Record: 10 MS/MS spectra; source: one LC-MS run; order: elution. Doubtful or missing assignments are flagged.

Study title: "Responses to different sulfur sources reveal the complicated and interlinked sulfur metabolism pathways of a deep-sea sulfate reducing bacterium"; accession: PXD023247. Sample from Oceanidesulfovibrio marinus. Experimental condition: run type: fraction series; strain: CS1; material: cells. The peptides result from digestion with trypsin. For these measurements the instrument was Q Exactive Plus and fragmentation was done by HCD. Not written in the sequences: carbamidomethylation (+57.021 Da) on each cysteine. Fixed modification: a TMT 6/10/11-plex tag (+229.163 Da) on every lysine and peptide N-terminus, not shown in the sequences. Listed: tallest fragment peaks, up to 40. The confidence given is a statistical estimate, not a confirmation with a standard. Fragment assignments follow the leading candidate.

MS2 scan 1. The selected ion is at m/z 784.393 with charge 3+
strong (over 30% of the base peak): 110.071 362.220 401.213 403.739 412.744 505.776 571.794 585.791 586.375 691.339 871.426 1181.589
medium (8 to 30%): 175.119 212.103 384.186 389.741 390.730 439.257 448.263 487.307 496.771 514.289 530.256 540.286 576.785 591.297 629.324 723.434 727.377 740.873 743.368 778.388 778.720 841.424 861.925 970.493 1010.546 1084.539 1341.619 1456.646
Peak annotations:
m/z 175.119: y1 +R
m/z 401.213: y3 +PE
m/z 530.256: y4 +E
m/z 629.324: y5 +V
m/z 743.368: y6 +N
m/z 871.426: y7 +Q
m/z 970.493: y8 +V
m/z 1084.539: y9 +N
m/z 1181.589: y10 +P
m/z 591.297: y10^2
m/z 1341.619: y11 +C
m/z 1456.646: y12 +D
m/z 487.307: b3 +GVT
m/z 586.375: b4 +V
m/z 723.434: b5 +H
m/z 362.220: b5^2
m/z 412.744: b6^2 +T
m/z 448.263: b7^2 +A
m/z 1010.546: b8 +D
m/z 505.776: b8^2
m/z 585.791: b9^2 +C
m/z 691.339: b11^2 +PN
m/z 740.873: b12^2 +V
m/z 861.925: b14^2 +QN
m/z 384.186: y3-NH3
m/z 403.739: b6-H2O^2
m/z 439.257: b7-H2O^2
m/z 496.771: b8-H2O^2
m/z 576.785: b9-H2O^2
m/z 778.388: prec-H2O^3
m/z 778.720: prec-NH3^3
m/z 212.103: internal PN
m/z 110.071: imm(H)
Leading candidate: GVTVHTADCPNVQNVEPER (prob. 0.99)

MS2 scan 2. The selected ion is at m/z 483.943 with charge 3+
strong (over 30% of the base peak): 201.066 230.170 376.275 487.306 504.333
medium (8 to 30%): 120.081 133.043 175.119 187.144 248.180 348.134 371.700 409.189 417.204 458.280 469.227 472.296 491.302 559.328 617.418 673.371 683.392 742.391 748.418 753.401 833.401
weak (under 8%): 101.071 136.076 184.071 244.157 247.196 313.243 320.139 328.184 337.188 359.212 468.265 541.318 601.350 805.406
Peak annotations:
m/z 376.275: y1 +K
m/z 504.333: y2 +Q
m/z 617.418: y3 +L
m/z 359.212: b1 +E
m/z 472.296: b2 +L
m/z 559.328: b3 +S
m/z 673.371: b4 +N
m/z 833.401: b5 +C
m/z 487.306: y2-NH3
m/z 244.157: y2-NH3^2
m/z 541.318: b3-H2O
m/z 805.406: a5
m/z 101.071: imm(Q)
m/z 133.043: imm(C(cam))
m/z 230.170: intact tag
Leading candidate: ELSNCLQK (prob. 0.99)

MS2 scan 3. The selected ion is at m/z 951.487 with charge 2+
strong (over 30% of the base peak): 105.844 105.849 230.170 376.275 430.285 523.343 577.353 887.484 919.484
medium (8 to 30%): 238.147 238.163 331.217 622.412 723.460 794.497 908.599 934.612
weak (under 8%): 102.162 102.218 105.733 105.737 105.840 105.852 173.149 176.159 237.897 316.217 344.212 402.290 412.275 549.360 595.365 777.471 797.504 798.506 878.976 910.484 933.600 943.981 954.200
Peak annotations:
m/z 376.275: y1 +K
m/z 344.212: b1 +N
m/z 316.217: a1
m/z 919.484: prec-CH4SO^2
m/z 230.170: intact tag
Leading candidate: NM[Oxidation]TEEEITSM[Oxidation]VK (prob. 0.60)

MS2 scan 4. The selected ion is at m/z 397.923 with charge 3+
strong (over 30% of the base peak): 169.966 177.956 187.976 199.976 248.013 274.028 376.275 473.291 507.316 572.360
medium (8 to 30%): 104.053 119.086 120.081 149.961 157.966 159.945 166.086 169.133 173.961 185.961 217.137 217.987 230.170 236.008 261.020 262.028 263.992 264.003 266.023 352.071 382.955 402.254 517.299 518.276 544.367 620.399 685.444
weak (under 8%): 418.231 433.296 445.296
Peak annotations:
m/z 376.275: y1 +K
m/z 507.316: y2 +M
m/z 620.399: y3 +L
m/z 402.254: b2 +TA
m/z 473.291: b3 +A
m/z 572.360: b4 +V
m/z 685.444: b5 +L
m/z 445.296: a3
m/z 544.367: a4
m/z 104.053: imm(M)
m/z 230.170: intact tag
Leading candidate: TAAVLMK (prob. 0.99)

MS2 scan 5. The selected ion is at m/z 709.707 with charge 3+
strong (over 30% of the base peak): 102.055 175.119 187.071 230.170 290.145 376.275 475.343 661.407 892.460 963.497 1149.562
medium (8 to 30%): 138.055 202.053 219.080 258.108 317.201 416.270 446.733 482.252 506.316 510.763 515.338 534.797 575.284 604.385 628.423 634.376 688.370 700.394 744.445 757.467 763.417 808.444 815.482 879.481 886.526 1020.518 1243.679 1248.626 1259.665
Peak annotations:
m/z 376.275: y1 +K
m/z 475.343: y2 +V
m/z 604.385: y3 +E
m/z 661.407: y4 +G
m/z 808.444: y5 +M[Oxidation]
m/z 879.481: y6 +A
m/z 506.316: b2 +LY
m/z 634.376: b3 +Q
m/z 763.417: b4 +E
m/z 892.460: b5 +E
m/z 963.497: b6 +A
m/z 1020.518: b7 +G
m/z 1149.562: b8 +E
m/z 1248.626: b9 +V
m/z 744.445: y5-CH4SO
m/z 815.482: y6-CH4SO
m/z 688.370: prec-CH4SO^3
m/z 187.071: internal GE
m/z 219.080: internal AM[Oxidation]
m/z 258.108: internal QE
m/z 102.055: imm(E)
m/z 230.170: intact tag
Leading candidate: LYQEEAGEVAM[Oxidation]GEVK (prob. 0.99)

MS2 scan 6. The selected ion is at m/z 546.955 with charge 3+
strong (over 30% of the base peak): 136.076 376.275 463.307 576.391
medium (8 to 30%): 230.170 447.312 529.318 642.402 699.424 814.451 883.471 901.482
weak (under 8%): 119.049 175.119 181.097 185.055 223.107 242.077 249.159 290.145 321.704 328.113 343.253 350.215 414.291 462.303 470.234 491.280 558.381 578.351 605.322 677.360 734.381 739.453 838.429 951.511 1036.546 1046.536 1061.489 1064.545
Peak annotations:
m/z 376.275: y1 +K
m/z 447.312: y2 +A
m/z 578.351: y3 +M
m/z 491.280: b2 +FN
m/z 677.360: b3 +W
m/z 734.381: b4 +G
m/z 1061.489: b7 +PDD
m/z 230.170: intact tag
Leading candidate: FNWGPDDMAK (prob. 0.90)

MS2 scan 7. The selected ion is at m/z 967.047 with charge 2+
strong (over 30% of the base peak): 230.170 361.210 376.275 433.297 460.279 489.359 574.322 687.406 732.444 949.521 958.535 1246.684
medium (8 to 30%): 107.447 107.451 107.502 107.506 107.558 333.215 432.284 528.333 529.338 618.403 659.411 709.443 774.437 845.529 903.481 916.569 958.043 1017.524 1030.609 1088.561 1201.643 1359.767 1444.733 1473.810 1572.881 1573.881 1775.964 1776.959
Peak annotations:
m/z 376.275: y1 +K
m/z 489.359: y2 +L
m/z 618.403: y3 +E
m/z 732.444: y4 +N
m/z 845.529: y5 +I
m/z 916.569: y6 +A
m/z 1030.609: y7 +N
m/z 1246.684: y9 +SE
m/z 1359.767: y10 +I
m/z 1473.810: y11 +N
m/z 1572.881: y12 +V
m/z 361.210: b1 +M
m/z 460.279: b2 +V
m/z 574.322: b3 +N
m/z 687.406: b4 +I
m/z 774.437: b5 +S
m/z 903.481: b6 +E
m/z 1017.524: b7 +N
m/z 1088.561: b8 +A
m/z 1201.643: b9 +I
m/z 1444.733: b11 +NE
m/z 333.215: a1
m/z 432.284: a2
m/z 659.411: a4
m/z 958.043: prec-H2O^2
m/z 958.535: prec-NH3^2
m/z 230.170: intact tag
m/z 1573.881: y12 iso1
Leading candidate: MVNISENAINELK (prob. 0.99)

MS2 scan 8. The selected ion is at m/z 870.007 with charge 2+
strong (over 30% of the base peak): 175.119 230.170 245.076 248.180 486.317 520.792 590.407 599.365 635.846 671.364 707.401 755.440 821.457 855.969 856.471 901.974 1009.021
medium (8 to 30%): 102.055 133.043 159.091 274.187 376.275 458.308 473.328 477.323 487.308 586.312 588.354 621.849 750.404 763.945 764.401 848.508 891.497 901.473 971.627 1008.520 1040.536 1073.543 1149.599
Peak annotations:
m/z 376.275: y1 +K
m/z 477.323: y2 +T
m/z 590.407: y3 +I
m/z 891.497: y6 +GED
m/z 487.308: b3 +GSI
m/z 588.354: b4 +T
m/z 848.508: b6 +FL
m/z 1149.599: b9 +GED
m/z 102.055: imm(E)
m/z 230.170: intact tag
Leading candidate: GSITFLGEDITK (prob. 0.90)

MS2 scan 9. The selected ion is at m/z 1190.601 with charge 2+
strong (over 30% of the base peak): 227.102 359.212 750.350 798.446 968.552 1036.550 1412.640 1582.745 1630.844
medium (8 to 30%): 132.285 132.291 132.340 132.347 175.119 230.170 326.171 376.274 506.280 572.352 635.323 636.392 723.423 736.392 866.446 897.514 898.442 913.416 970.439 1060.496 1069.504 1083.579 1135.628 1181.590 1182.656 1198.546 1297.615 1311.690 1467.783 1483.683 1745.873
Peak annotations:
m/z 175.119: y1 +R
m/z 572.352: y6
m/z 798.446: y8 +PE
m/z 897.514: y9 +V
m/z 968.552: y10 +A
m/z 1083.579: y11 +D
m/z 1182.656: y12 +V
m/z 1311.690: y13 +E
m/z 1467.783: y15 +GV
m/z 1630.844: y16 +Y
m/z 1745.873: y17 +D
m/z 359.212: b1 +E
m/z 506.280: b2 +F
m/z 635.323: b3 +E
m/z 750.350: b4 +D
m/z 913.416: b5 +Y
m/z 970.439: b6 +G
m/z 1069.504: b7 +V
m/z 1198.546: b8 +E
m/z 1297.615: b9 +V
m/z 1412.640: b10 +D
m/z 1483.683: b11 +A
m/z 1582.745: b12 +V
m/z 1181.590: prec-H2O^2
m/z 227.102: internal PE
m/z 326.171: internal VPE
m/z 230.170: intact tag
Leading candidate: EFEDYGVEVDAVPELAAAAR (prob. 0.99)

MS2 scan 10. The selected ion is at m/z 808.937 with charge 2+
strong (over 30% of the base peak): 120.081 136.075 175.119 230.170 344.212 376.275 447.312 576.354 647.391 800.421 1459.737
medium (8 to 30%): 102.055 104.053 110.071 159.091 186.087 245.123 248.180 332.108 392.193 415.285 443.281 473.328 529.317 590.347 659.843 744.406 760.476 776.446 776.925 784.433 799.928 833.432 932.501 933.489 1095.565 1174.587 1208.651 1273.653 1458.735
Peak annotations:
m/z 175.119: y1 +R
m/z 784.433: y6
m/z 1174.587: y9 +FNE
m/z 1273.653: y10 +V
m/z 344.212: b1 +N
m/z 443.281: b2 +V
m/z 590.347: b3 +F
m/z 833.432: b5 +NE
m/z 932.501: b6 +V
m/z 1095.565: b7 +Y
m/z 1208.651: b8 +L
m/z 245.123: y2-NH3
m/z 392.193: y3-NH3
m/z 415.285: a2
m/z 799.928: prec-H2O^2
m/z 800.421: prec-NH3^2
m/z 102.055: imm(E)
m/z 120.081: imm(F)
m/z 136.075: imm(Y)
m/z 230.170: intact tag
Leading candidate: NVFNEVYLFSR (prob. 0.99)